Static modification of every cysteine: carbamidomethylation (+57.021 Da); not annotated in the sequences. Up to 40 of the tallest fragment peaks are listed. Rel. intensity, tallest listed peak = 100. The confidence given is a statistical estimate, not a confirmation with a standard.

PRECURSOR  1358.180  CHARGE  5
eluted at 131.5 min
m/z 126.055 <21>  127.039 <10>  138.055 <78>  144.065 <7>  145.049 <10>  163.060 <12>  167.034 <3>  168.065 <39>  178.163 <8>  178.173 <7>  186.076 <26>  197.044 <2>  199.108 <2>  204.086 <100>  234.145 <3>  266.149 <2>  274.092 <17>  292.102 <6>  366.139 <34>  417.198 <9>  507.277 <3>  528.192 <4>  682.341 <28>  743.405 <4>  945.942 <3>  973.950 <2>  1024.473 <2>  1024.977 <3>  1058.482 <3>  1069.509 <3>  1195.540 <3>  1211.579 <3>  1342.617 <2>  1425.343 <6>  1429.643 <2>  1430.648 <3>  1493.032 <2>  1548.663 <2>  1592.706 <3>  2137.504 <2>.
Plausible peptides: no reliable match

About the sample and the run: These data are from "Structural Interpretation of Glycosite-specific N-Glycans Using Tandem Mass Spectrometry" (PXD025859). The sample: organism: Mus musculus; material: brain; treatment: untreated; extract: C18 desalting, MAX then HILIC glycopeptide enrichment. Digestion: trypsin. Setup: Orbitrap Fusion Lumos, HCD.